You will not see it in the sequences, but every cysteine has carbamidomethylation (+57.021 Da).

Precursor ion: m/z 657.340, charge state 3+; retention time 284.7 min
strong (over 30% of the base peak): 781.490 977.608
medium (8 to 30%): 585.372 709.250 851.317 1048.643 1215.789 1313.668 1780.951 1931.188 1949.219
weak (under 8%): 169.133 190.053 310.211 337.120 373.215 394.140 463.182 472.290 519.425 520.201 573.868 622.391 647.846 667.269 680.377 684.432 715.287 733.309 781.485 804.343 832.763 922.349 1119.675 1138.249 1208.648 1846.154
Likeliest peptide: [Acetyl]-M[Oxidation]FGEEGAAAAPVPVLVPTR
P(correct): 99%
Theoretical neutral mass: 1968.9979 Da
Explained intensity: 66%
Bond coverage: 12 of 18
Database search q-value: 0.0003
Observed mass: 1968.998 Da
Order taken from the database: E4-G6, P11-V12, P17-R19
Ions assigned: {"190.053": "b(1)", "310.211": "int(PVL)", "337.120": "b(2)", "373.215": "y(3)", "394.140": "b(3)", "463.182": "int(FGEE)", "472.290": "y(4)", "585.372": "y(5)", "684.432": "y(6)", "709.250": "b(6)", "781.490": "y(7)", "851.317": "b(8)", "922.349": "b(9)", "977.608": "y(9)", "1048.643": "y(10)", "1119.675": "y(11)", "1780.951": "y(18)"}

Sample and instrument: The sample was obtained from Physcomitrium patens. Enzyme used for proteolysis: trypsin. Which instrument? LTQ Orbitrap Velos.